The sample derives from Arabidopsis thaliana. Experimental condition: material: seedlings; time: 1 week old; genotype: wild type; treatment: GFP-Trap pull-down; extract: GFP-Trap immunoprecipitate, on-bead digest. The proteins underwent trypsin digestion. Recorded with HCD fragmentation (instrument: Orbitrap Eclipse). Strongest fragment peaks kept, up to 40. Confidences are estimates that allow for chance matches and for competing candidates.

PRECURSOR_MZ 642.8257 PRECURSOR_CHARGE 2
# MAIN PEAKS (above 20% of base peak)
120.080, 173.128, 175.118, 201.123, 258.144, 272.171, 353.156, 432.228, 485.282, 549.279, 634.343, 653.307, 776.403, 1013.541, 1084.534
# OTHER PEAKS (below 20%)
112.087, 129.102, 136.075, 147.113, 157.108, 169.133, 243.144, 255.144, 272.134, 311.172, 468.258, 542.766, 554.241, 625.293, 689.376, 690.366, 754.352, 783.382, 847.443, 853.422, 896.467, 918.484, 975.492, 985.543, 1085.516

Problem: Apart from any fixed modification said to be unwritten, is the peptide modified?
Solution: No, nothing to report.

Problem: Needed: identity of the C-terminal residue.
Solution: Residue: lysine (K).

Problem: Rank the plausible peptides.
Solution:
#1 SIGMIDHVPGMK (prob. 0.99)

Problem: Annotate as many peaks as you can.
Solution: 147.113 -> y1; 432.228 -> y4; 783.382 -> y7; 896.467 -> y8; 1084.534 -> y10; 542.766 -> y10++; 201.123 -> b2; 258.144 -> b3; 754.352 -> b7; 853.422 -> b8; 129.102 -> y1-H2O; 173.128 -> a2

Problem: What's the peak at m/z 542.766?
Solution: The ion y10++ accounts for m/z 542.766: the last 10 residues (GMIDHVPGMK), charge 2+.

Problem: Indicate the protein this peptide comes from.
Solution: Thiamine thiazole synthase, chloroplastic (THI1, Q38814), residues 247 to 258.

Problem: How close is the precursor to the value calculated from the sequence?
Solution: The error is +0.2 ppm relative to the theoretical m/z of 642.8256.